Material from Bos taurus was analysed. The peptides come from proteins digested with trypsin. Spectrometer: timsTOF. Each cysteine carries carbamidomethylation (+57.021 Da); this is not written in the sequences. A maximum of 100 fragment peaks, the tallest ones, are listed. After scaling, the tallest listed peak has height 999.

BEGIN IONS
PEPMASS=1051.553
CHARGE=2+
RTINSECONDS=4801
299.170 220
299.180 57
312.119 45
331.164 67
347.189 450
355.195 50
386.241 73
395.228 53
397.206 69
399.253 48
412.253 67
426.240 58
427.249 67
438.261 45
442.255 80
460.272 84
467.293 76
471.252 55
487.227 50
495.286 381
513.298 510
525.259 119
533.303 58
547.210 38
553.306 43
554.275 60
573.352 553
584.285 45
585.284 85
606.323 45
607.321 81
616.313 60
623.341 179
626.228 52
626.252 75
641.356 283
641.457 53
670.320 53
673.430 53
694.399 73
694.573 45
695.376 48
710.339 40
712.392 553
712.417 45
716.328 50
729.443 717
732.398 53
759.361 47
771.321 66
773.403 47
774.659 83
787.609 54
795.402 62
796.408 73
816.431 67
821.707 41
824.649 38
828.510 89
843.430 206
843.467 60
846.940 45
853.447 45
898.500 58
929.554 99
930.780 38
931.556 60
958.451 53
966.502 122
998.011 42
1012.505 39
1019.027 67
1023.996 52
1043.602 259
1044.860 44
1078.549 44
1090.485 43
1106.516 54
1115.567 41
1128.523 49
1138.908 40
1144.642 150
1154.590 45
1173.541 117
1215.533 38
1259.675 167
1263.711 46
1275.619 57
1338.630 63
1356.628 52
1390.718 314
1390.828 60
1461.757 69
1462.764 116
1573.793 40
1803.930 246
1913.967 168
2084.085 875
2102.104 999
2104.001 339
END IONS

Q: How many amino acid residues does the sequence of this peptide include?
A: 20 residues long.

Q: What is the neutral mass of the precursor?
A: With 1.00728 as the proton mass, (m/z − 1.00728) × 2 = 2101.091 Da.

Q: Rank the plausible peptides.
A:
1) AVQLTQAMDTNTVGVLLAEK (near certain, 99%)

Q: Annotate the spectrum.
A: 299.170 (b_3); 347.189 (y_3); 395.228 (b_4-NH3); 412.253 (b_4); 427.249 (internal-LLAE); 442.255 (y_4-H2O); 460.272 (y_4); 471.252 (internal-QLTQ); 495.286 (b_5-H2O); 513.298 (b_5); 573.352 (y_5); 623.341 (b_6-H2O); 641.356 (b_6); 695.376 (b_7-NH3); 712.392 (b_7); 712.417 (y_7-NH3); 729.443 (y_7); 795.402 (y_15(2+)); 828.510 (y_8); 843.430 (b_8); 929.554 (y_9); 958.451 (b_9); 966.502 (y_18(2+)); 1043.602 (y_10); 1144.642 (y_11); 1173.541 (b_11); 1259.675 (y_12); 1356.628 (b_13-NH3); 1390.718 (y_13); 1461.757 (y_14); 1462.764 (y_14 isotope); 1803.930 (y_17); 1913.967 (y_18-H2O); 2102.104 (precursor)

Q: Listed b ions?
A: b3, b4, b5, b6, b7, b8, b9 and b11.

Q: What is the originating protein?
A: Protein transport protein Sec31A (SEC31A, A0AAA9SZZ0), residues 730 to 749.